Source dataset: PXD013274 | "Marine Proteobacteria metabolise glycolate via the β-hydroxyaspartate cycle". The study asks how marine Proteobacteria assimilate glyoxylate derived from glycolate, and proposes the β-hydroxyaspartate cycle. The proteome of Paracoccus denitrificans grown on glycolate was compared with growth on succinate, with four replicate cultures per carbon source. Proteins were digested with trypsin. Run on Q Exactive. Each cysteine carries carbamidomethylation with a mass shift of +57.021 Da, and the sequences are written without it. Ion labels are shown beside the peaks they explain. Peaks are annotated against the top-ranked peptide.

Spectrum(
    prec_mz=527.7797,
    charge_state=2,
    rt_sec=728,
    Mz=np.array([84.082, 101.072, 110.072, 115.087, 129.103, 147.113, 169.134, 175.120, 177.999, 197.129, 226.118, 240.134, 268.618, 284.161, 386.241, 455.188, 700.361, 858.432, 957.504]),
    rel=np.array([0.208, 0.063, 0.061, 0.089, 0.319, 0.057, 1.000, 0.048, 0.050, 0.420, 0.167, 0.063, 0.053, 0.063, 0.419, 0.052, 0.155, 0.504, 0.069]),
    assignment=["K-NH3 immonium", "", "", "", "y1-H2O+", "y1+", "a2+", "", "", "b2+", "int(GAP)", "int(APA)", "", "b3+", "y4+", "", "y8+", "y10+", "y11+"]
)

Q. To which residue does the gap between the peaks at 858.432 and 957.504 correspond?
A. The gap amounts to 99.072; the matching residue is valine (V) at residue mass 99.068.

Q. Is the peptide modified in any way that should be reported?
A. No modification to report.

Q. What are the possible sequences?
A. PVSAGEGAPAAK
ID confidence: firm
Could also be: none